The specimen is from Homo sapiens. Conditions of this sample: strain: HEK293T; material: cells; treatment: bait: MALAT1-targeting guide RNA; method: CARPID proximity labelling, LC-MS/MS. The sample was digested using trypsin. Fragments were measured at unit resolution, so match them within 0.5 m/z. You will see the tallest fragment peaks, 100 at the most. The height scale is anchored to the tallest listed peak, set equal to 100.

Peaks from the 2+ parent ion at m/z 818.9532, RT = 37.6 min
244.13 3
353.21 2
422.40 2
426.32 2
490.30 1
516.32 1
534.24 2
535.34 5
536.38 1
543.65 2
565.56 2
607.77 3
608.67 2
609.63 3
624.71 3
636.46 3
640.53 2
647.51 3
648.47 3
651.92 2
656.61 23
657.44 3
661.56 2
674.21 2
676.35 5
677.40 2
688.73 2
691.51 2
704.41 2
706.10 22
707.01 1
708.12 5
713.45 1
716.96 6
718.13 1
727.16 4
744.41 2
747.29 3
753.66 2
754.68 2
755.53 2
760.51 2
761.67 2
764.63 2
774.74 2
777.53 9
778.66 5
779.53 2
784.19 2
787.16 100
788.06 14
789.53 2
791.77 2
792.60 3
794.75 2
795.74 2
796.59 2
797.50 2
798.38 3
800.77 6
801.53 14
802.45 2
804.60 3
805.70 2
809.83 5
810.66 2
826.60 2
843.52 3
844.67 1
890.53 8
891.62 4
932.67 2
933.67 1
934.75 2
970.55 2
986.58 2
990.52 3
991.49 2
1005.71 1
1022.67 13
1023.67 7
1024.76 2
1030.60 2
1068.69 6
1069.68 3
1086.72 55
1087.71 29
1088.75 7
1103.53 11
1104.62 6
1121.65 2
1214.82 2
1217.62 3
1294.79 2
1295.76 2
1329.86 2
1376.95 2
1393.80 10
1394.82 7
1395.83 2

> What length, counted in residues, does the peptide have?
15 residues long.

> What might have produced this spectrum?
(-17.03)-QDVPKPVLTSVM(+15.99)VPK, probability 99%

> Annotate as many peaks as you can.
244.13 y2+ +PK | 676.35 y6+ | 777.53 y7+ +T | 890.53 y8+ +L | 1086.72 y10+ +PV | 656.61 y12++ +PK | 706.10 y13++ +V | 648.47 b6+ | 1393.80 b13+ | 1068.69 y10-H2O+ | 843.52 b8-NH3+ | 1030.60 b10-H2O+ | 677.40 y6+ isotope | 778.66 y7+ isotope | 844.67 b8-NH3+ isotope | 891.62 y8+ isotope | 1087.71 y10+ isotope | 1394.82 b13+ isotope

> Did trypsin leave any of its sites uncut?
Missed sites: 0.

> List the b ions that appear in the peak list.
b6 and b13.

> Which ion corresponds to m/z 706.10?
At m/z 706.10: y13++, corresponding to the last 13 residues (VPKPVLTSVMVPK), charge 2+.

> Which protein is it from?
Death-inducer obliterator 1 (DIDO1, Q9BTC0), residues 996 to 1010.